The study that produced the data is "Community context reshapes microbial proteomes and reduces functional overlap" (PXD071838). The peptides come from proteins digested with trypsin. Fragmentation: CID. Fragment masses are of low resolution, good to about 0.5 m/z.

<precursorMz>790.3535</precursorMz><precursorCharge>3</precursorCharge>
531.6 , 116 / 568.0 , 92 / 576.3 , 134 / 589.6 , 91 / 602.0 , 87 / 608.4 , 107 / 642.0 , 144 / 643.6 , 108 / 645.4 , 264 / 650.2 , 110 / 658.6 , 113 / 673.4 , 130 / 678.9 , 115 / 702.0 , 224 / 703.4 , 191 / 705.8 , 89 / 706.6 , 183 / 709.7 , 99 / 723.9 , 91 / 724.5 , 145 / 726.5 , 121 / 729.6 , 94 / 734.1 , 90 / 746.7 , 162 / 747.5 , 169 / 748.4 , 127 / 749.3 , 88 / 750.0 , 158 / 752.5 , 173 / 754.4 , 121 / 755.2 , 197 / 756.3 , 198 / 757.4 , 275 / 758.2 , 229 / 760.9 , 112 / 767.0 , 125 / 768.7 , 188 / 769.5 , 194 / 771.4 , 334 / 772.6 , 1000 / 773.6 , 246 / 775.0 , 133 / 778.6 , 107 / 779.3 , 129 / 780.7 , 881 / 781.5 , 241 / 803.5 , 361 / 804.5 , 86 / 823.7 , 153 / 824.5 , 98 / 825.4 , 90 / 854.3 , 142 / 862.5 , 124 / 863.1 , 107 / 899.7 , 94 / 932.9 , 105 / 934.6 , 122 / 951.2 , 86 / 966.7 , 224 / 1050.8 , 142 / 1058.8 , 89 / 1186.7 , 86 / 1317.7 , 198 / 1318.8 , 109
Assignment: YAVTTDANTGMNYYGTGGENLR selected as M+1
Est. probability: 65%
Next best: YAVTTDAN(+0.98)TGMNYYGTGGENLR (prob. 5%); YAVTTDANTGMN(+0.98)YYGTGGENLR (prob. 5%)
Observed mass: 2368.039 Da (M+1 peak)
Matched peaks for the first candidate: y4 = 531.6, y6 = 645.4, y7 = 746.7, y8 = 803.5, y9 = 966.7, y14(2+) = 767.0, b13(2+) = 702.0, b16(2+) = 862.5, y8 13C = 804.5